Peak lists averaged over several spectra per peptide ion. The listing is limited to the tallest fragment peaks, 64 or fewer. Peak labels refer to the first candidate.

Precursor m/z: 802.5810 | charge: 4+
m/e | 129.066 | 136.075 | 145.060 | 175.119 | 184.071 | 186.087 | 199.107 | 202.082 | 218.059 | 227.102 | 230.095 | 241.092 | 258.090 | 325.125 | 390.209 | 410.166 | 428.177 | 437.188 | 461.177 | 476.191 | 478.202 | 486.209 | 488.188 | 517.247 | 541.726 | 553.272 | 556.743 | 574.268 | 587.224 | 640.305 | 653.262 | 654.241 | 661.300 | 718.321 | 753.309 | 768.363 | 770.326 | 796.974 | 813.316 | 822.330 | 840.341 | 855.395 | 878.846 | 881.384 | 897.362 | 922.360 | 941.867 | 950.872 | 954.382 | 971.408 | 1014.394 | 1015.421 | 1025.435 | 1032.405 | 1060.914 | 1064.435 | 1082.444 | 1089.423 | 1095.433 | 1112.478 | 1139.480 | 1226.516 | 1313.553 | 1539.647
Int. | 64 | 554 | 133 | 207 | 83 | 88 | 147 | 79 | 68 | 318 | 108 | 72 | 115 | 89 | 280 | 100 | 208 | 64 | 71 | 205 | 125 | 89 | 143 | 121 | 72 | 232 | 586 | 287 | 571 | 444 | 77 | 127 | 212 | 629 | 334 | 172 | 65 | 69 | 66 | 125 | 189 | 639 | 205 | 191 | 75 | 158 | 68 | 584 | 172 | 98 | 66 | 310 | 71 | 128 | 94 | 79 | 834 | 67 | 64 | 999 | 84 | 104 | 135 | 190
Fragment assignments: y1 +R (175.119), y3 +SQ (390.209), y4 +Y (553.272), y5 +S (640.305), y6 +Q (768.363), y7 +S (855.395), y8 +C(cam) (1015.421), y9 +P (1112.478), y9^2 (556.743), y10 +N (1226.516), y11 +S (1313.553), y13 +PE (1539.647), y13^2 (770.326), b5 (437.188), b7 +GC(cam) (654.241), b8 +V (753.309), b9 +S (840.341), b10 +G (897.362), b11 +G (954.382), b12 +Q (1082.444), b12^2 (541.726), b9-H2O (822.330), b12-H2O (1064.435), int SG (145.060), int SN-H2O (184.071), int GQ (186.087), int PE-CO (199.107), int SN (202.082), int GC(cam) (218.059), int PE (227.102), int PC(cam)-CO (230.095), int PC(cam) (258.090), int PESN (428.177), int PSGC(cam)GQ (587.224), Y immonium (136.075)
Candidate peptides:
- GGQGHGC(cam)VSGGQPSGC(cam)GQPESNPC(cam)SQSYSQR, 0.99
PTMs: carbamidomethylation on C7, carbamidomethylation on C16 and carbamidomethylation on C24 | Elemental formula: C124H191N45O50S3 | Theoretical neutral mass: 3206.2949 Da | Intensity explained: 67% | Backbone bonds with an ion: 18 of 30 | Source protein: Filaggrin-2 (FLG2, Q5D862) | Location: 323-353 | Taxon: Homo sapiens | Order not shown by the fragments: G1-H5, G6-C7, P13-Q18, P19-E20, S29-Q30

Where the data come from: The sample analysed here came from Homo sapiens. Fragmentation by HCD.